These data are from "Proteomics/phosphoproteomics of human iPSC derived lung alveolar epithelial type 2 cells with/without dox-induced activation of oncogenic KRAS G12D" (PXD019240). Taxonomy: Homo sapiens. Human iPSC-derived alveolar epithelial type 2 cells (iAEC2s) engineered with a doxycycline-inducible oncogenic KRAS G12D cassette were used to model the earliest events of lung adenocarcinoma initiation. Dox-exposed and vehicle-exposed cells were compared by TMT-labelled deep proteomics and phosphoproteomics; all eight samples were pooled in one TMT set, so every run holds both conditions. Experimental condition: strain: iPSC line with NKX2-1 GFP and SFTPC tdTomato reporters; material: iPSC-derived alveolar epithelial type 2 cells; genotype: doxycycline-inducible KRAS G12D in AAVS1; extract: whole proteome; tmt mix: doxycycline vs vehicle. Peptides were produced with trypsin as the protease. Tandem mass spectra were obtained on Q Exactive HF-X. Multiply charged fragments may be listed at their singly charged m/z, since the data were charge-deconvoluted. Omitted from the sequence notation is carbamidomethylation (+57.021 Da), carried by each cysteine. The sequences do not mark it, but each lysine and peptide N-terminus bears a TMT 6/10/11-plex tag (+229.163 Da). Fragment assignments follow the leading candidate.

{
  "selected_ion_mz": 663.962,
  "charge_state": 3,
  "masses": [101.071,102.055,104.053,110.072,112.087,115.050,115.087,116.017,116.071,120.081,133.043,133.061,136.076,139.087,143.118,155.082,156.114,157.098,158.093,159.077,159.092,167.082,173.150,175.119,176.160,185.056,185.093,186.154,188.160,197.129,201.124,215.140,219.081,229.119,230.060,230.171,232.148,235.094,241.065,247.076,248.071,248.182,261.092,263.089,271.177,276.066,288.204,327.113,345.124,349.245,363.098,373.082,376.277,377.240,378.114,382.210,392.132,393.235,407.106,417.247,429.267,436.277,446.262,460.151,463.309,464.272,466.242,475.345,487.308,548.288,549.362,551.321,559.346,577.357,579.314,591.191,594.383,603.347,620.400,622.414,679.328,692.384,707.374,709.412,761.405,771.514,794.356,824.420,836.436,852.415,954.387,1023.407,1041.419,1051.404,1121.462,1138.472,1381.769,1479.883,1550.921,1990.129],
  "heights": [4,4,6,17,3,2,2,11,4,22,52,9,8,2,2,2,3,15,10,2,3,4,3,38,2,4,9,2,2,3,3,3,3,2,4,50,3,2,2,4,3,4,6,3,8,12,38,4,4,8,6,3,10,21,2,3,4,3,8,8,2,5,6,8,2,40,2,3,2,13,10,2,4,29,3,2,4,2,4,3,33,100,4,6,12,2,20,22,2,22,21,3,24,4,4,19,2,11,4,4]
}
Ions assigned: 175.119 y1, 288.204 y2, 417.247 y3, 548.288 y4, 679.328 y5, 794.356 y6, 954.387 y7, 1041.419 y8, 1138.472 y9, 377.240 b1, 464.272 b2, 577.357 b3, 692.384 b4, 852.415 b5, 158.093 y1-NH3, 271.177 y2-NH3, 1023.407 y8-H2O, 446.262 b2-H2O, 559.346 b3-H2O, 349.245 a1, 436.277 a2, 549.362 a3, 824.420 a5, 157.098 internal PS-CO, 167.082 internal PS-H2O, 185.093 internal PS, 201.124 internal SL, 219.081 internal DM-CO, 229.119 internal LD, 230.060 internal SC-H2O, 235.094 internal MM-CO, 247.076 internal DM, 248.071 internal SC, 261.092 internal ME, 263.089 internal MM, 276.066 internal DC, 327.113 internal CPS-H2O, 345.124 internal CPS, 363.098 internal SCD, 378.114 internal DMM, 392.132 internal MME, 407.106 internal CDM, 460.151 internal DCPS, 591.191 internal PSCDM, 102.055 imm E, 104.053 imm M, 112.087 imm R-NH3, 120.081 imm F, 133.043 imm C(cam), 230.171 intact tag
Putative IDs:
1) FSLDCPSCDMMELR: very strong
Monoisotopic mass: 1988.8667 Da
Cleavages seen: 13 of 13
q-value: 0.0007
Taxon: Homo sapiens
Measured neutral mass: 1988.864 Da
Residues the ladder does not order: none